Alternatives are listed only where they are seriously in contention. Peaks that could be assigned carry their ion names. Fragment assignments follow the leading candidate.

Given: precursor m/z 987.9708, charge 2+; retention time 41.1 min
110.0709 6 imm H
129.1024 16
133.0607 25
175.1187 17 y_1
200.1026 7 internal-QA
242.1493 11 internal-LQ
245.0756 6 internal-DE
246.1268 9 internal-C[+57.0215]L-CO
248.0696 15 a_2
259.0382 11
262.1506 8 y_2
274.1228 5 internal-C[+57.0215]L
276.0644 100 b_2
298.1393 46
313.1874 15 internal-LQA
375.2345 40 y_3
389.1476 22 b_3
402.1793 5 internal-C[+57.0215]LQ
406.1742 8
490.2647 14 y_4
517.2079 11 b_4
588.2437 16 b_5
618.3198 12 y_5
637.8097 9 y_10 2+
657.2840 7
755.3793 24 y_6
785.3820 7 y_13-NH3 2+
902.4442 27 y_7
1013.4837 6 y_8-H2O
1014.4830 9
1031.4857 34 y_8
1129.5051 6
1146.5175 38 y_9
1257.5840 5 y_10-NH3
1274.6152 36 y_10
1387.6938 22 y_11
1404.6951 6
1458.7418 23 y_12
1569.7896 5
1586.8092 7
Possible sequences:
* DC[+57.0215]LQALKDEFHQDLSR [very high]
Modified residues: carbamidomethylation on C2
Molecular formula: C83H131N25O29S
Monoisotopic mass: 1973.9265 Da
Precursor error: +0.3 ppm
Matched intensity: 79%

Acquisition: Conditions of this sample: run type: standard. Fragmentation was done with HCD. Origin: chemical peptide synthesis.